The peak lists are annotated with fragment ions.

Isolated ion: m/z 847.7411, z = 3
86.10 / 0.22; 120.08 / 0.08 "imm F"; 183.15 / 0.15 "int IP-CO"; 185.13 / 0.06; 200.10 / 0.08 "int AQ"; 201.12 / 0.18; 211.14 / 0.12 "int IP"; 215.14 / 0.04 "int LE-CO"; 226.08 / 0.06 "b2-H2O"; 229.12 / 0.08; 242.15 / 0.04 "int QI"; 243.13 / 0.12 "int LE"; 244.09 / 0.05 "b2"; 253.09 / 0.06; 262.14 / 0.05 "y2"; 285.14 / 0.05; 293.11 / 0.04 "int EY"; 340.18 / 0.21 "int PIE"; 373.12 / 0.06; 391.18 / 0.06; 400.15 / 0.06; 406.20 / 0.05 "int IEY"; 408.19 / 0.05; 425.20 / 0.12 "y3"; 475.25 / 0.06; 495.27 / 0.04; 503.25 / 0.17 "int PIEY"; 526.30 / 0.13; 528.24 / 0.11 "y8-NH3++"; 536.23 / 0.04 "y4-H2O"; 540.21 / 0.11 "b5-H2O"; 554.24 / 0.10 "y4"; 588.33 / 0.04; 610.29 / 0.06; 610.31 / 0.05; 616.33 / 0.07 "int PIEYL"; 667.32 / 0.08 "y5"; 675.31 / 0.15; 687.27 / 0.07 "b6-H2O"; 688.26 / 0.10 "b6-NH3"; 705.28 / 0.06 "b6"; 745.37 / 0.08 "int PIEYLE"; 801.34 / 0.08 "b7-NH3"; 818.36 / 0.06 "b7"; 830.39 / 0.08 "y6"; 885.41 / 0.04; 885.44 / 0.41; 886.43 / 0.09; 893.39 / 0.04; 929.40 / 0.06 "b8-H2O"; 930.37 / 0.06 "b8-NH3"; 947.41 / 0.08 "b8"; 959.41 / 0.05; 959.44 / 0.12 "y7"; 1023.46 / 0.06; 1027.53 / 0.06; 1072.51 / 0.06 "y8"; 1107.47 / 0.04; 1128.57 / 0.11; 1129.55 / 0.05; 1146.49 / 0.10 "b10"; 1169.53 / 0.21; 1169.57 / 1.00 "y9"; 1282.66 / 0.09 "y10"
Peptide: ENEQGFLEAQIIPIEYLEYDK
Confidence: confident, 99%
Competing matches: -
Molecular formula: C116H173N25O39 | Share of listed intensity explained: 60% | Cleavages seen: 14 of 20 | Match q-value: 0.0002 | Protein: Lon protease (lon, A0A6F8EKQ1) | Organism: Helicobacter pylori

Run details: Conditions of this sample: organism: Helicobacter pylori. Digestion protease: trypsin.